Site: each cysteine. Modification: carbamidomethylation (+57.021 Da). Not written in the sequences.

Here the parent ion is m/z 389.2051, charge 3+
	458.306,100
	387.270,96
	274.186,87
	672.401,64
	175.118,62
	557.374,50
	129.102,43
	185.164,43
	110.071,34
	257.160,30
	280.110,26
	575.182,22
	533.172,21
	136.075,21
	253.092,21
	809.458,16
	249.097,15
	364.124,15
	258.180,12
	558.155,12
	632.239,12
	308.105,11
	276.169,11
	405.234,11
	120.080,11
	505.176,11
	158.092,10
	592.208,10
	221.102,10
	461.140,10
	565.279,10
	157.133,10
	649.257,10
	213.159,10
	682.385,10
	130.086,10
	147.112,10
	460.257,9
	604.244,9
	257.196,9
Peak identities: 175.12 is y1, 274.19 is y2, 387.27 is y3, 458.31 is y4, 557.37 is y5, 672.40 is y6, 809.46 is y7, 405.23 is y7²⁺, 158.09 is y1-NH3, 257.16 is y2-NH3, 460.26 is y8-H2O²⁺, 592.21 is b5-NH3, 185.16 is internal-IV-CO, 213.16 is internal-IV, 253.09 is internal-HD, 110.07 is immonium H
Call: NNQHDVAIVR (very high, 99%)
Modifications: none | Share of listed intensity explained: 66% | Bond coverage: 7 of 9 | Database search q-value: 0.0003

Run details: Enzyme: trypsin. Setup: Orbitrap Fusion Lumos, HCD.